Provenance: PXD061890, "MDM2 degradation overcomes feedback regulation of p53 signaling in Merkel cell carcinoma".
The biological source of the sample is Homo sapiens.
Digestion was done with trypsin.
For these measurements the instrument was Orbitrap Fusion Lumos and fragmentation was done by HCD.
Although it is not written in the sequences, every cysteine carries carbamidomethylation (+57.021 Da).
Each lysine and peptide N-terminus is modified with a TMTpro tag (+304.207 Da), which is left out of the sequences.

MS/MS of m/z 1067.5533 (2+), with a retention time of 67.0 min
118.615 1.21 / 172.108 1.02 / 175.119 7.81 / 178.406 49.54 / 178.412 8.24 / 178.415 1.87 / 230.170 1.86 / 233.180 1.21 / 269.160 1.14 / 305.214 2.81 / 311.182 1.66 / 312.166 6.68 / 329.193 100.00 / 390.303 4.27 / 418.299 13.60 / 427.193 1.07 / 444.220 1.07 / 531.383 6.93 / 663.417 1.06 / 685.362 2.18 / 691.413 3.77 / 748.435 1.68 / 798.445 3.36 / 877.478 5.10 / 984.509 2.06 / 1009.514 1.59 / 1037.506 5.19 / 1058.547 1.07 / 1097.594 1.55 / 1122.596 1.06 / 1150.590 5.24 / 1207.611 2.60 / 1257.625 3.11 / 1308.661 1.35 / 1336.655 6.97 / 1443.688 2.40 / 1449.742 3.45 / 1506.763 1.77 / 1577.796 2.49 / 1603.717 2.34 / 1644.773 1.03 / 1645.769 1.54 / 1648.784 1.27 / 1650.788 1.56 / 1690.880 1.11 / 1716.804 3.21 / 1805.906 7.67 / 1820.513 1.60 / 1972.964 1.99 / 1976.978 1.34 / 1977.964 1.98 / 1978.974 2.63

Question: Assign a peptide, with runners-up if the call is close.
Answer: LLCGECLGELGAIDPGR
Confidence: firm, 99%

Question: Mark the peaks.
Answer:
- y1, 175.119
- tag ion, 305.214
- y3-H2O, 311.182
- y3-NH3, 312.166
- y3, 329.193
- a1, 390.303
- b1, 418.299
- y4-NH3, 427.193
- y4, 444.220
- b2, 531.383
- a3, 663.417
- y7, 685.362
- b3, 691.413
- b4, 748.435
- y8, 798.445
- b5, 877.478
- y10, 984.509
- a6, 1009.514
- b6, 1037.506
- prec-H2O^2+, 1058.547
- y11, 1097.594
- a7, 1122.596
- b7, 1150.590
- b8, 1207.611
- y12, 1257.625
- a9, 1308.661
- b9, 1336.655
- y14, 1443.688
- b10, 1449.742
- b11, 1506.763
- b12, 1577.796
- y15, 1603.717
- b13, 1690.880
- y16, 1716.804
- b14, 1805.906

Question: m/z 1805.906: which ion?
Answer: The ion b14 gives the peak at m/z 1805.906; it corresponds to the first 14 residues (LLCGECLGELGAID), charge 1+.

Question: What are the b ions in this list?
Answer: b1, b2, b3, b4, b5, b6, b7, b8, b9, b10, b11, b12, b13 and b14.

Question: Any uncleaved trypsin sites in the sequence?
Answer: The peptide contains none.